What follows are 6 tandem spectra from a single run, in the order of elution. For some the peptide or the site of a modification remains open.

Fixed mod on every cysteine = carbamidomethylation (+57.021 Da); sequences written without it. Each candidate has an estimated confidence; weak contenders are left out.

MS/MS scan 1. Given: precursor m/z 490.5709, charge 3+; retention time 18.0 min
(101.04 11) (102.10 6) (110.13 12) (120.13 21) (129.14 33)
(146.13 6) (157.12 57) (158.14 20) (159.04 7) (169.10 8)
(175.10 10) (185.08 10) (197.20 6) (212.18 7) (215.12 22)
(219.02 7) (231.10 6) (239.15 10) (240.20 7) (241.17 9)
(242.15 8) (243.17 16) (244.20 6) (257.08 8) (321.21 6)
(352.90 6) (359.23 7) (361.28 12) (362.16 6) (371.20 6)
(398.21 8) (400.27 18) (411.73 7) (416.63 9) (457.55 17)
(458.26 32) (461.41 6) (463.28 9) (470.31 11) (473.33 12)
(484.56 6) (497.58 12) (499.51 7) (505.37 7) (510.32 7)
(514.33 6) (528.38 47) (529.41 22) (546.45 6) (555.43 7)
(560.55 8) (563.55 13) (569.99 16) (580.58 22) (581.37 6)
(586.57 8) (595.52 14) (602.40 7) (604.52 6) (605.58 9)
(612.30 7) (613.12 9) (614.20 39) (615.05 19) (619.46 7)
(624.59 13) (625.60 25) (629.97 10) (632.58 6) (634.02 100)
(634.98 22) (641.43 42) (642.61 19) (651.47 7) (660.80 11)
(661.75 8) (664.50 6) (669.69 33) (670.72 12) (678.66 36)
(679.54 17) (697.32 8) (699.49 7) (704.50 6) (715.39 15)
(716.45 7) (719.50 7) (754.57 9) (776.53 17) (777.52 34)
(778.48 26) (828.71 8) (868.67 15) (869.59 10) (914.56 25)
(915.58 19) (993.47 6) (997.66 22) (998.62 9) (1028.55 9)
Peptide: SPGSQAPDEGAGGALR
Estimated confidence: favoured, 70%
Peaks accounted for: 157.12 a2, 416.63 y4, 457.55 b5, 473.33 y5, 625.60 b7, 997.66 b11, 998.62 b11+i

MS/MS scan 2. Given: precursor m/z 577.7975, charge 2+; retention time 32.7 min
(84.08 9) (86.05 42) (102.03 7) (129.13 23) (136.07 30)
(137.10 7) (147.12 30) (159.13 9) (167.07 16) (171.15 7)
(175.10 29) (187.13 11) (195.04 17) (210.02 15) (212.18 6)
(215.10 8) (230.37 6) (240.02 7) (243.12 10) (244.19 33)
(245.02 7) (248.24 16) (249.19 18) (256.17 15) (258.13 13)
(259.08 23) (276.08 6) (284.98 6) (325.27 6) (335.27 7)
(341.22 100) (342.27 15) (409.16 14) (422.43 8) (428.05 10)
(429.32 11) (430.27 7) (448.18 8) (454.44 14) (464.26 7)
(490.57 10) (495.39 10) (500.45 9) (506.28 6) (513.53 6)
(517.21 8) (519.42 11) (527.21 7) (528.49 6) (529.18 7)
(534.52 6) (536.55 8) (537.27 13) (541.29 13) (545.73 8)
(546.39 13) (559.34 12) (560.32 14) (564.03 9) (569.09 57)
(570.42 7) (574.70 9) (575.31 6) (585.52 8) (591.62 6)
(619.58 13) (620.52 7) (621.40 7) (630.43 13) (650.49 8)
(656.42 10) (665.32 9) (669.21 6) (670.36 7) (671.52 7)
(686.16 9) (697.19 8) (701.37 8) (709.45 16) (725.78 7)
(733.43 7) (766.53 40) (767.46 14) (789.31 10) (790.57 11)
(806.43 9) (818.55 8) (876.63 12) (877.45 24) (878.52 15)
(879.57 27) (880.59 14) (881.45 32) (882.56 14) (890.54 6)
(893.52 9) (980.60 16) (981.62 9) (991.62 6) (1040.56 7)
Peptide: QM(ox)IGYNLATK
Estimated confidence: probable, 95%
Peaks accounted for: 86.05 imm(L/I), 129.13 y1-H2O, 136.07 imm(Y), 147.12 y1, 248.24 y2, 258.13 b2-H2O, 259.08 b2-NH3, 276.08 b2, 429.32 b4-NH3, 546.39 y5, 569.09 precursor-H2O^2, 709.45 y6, 766.53 y7, 767.46 y7+i, 818.55 b7-H2O, 879.57 y8, 880.59 y8+i, 890.54 b8-NH3, 991.62 b9-NH3

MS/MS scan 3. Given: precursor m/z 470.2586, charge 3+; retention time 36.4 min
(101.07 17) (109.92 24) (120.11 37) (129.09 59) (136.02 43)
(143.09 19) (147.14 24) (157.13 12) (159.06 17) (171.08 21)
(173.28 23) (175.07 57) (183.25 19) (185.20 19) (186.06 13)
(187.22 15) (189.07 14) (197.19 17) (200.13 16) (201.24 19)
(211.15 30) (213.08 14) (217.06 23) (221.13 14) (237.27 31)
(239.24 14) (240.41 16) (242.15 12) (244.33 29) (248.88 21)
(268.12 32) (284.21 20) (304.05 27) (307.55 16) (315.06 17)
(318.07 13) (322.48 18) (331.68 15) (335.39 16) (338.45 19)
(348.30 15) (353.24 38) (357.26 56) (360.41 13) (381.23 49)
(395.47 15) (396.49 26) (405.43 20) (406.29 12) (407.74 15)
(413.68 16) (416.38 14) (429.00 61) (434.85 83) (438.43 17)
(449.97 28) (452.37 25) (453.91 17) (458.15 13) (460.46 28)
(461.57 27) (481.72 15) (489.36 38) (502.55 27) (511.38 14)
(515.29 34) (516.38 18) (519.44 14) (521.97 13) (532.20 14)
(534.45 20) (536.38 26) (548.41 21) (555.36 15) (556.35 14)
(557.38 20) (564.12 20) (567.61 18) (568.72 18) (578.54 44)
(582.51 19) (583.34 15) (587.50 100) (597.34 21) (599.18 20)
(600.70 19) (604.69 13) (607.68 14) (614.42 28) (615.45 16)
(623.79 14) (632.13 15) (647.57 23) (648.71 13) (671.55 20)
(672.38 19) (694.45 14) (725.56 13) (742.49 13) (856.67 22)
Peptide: none found

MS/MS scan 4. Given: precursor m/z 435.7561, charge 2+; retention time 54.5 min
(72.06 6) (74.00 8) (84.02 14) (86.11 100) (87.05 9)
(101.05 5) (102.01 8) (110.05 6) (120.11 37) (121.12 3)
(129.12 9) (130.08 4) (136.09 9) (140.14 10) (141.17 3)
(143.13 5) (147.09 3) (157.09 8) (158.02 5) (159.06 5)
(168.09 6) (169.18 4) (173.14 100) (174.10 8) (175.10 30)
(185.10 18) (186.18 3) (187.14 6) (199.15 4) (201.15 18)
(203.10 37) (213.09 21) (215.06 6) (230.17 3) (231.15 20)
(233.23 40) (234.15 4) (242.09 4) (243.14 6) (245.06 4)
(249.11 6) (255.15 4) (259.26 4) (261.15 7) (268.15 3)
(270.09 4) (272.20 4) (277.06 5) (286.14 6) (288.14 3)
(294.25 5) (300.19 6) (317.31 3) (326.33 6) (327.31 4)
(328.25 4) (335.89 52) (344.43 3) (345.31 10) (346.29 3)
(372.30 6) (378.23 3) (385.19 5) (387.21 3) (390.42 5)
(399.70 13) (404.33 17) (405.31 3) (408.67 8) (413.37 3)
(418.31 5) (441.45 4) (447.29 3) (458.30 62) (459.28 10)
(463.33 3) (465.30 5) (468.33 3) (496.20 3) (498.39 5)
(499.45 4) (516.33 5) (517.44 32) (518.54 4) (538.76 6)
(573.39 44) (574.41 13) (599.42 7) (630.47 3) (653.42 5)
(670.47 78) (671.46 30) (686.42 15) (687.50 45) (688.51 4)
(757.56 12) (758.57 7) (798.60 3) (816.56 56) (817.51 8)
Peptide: SLPDLGLR
Estimated confidence: probable, 95%
Peaks accounted for: 86.11 imm(L/I), 157.09 y1-H2O, 173.14 a2, 175.10 y1, 201.15 b2, 328.25 y3-NH3, 335.89 y6^2, 345.31 y3, 458.30 y4, 459.28 y4+i, 573.39 y5, 574.41 y5+i, 653.42 y6-NH3, 670.47 y6, 671.46 y6+i

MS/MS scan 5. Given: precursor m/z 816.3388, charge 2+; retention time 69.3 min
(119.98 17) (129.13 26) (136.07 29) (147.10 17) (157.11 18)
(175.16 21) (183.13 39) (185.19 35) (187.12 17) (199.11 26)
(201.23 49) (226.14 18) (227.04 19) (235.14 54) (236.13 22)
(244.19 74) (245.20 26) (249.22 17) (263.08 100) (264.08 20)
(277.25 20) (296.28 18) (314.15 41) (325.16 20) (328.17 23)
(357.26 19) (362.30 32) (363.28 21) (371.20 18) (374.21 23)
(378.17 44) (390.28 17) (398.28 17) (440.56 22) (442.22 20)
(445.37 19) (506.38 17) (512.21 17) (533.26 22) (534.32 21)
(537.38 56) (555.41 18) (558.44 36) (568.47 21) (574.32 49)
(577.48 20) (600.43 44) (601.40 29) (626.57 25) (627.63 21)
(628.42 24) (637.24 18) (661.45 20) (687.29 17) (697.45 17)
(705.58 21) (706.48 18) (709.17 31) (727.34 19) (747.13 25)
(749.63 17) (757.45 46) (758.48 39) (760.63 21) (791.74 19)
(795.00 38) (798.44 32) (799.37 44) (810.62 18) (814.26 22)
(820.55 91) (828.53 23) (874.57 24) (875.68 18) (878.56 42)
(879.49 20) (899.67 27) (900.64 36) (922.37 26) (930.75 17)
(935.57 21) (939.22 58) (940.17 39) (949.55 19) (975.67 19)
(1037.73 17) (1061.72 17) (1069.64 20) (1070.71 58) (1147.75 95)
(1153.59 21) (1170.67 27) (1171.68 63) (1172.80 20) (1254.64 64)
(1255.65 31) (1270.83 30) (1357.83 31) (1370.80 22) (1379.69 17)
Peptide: M(ox)DDPECYFNSLPK
Estimated confidence: probable, 85%
Peaks accounted for: 129.13 y1-H2O, 136.07 imm(Y), 147.10 y1, 226.14 y2-H2O, 235.14 a2, 244.19 y2, 263.08 b2, 357.26 y3, 378.17 b3, 558.44 y5, 705.58 y6, 1254.64 y10, 1255.65 y10+i

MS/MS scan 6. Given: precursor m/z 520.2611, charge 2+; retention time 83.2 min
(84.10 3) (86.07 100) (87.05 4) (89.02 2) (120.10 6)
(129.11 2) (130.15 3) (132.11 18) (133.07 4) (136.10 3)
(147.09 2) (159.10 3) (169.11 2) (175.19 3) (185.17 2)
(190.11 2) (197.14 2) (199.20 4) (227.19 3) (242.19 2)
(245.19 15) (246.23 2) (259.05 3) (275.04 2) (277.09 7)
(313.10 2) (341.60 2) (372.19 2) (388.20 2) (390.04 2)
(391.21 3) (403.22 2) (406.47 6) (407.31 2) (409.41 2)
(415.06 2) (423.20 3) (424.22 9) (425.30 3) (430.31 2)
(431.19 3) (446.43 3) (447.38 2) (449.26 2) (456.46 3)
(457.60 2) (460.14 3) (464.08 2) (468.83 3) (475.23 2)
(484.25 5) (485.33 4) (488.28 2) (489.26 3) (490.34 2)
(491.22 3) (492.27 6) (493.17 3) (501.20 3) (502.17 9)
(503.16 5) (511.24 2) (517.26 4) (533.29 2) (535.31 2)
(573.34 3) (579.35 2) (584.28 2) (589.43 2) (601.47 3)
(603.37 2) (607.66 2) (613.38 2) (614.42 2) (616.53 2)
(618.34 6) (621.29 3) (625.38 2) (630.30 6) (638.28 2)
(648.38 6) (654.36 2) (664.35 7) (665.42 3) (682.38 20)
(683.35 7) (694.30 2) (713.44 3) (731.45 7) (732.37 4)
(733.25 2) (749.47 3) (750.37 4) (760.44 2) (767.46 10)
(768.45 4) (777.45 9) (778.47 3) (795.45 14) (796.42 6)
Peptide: M(ox)EFSGGGLLL
Estimated confidence: probable, 85%
Peaks accounted for: 86.07 imm(L/I), 132.11 y1, 227.19 y2-H2O, 245.19 y2, 277.09 b2, 424.22 b3, 425.30 b3+i, 664.35 b7-H2O, 665.42 b7-H2O+i, 682.38 b7, 683.35 b7+i, 767.46 a8, 777.45 b8-H2O, 778.47 b8-H2O+i, 795.45 b8, 796.42 b8+i

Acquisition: Digested with trypsin. MS instrument: Orbitrap Eclipse. Fragment m/z values are accurate only to about 0.5.